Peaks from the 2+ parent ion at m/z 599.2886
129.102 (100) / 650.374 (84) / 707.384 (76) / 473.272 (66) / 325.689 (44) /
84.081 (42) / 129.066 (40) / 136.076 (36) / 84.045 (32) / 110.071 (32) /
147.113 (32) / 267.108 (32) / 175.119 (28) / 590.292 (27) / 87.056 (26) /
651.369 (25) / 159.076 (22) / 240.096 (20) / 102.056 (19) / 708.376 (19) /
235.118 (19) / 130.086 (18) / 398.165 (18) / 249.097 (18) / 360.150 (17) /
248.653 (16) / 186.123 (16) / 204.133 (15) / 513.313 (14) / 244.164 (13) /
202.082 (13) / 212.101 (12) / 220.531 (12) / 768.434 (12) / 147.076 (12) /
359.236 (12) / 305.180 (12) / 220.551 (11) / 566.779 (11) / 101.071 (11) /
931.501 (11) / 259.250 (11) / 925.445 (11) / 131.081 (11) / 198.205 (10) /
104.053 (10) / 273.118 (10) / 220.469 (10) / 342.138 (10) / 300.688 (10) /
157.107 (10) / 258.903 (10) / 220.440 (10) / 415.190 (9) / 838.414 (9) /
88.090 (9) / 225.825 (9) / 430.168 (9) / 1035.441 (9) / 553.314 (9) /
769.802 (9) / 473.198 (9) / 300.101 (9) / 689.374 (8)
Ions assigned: 84.081 Imm-K-17, 87.056 Imm-N, 104.053 Imm-M, 110.071 Imm-H, 129.102 y1-18, 130.086 y1-17, 131.081 a2, 147.113 y1, 159.076 b2, 186.123 y2-18, 204.133 y2, 273.118 b3, 305.180 y3, 342.138 b4-18, 360.150 b4, 473.272 y5, 689.374 y7-18, 707.384 y7, 838.414 y8, 925.445 y9
Best hit: TGNSMPHPATGK
Confidence: 99%
Competing matches: none found
Mods: none | Chemical formula: C49H80N16O17S | Theoretical neutral mass: 1196.5608 Da | Backbone bonds with an ion: 8 of 11 | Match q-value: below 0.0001 | Organism: Homo sapiens | Residues the ladder does not order: T1-G2, P6-H7, P8-A9

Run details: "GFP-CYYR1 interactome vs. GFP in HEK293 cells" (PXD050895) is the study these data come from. The sample was taken from Homo sapiens. Sample conditions: strain: HEK293; material: cell lysate; extract: GFP-Trap affinity pull-down. Digestion of the proteins employed trypsin. MS/MS on Q Exactive HF-X, fragmentation by HCD.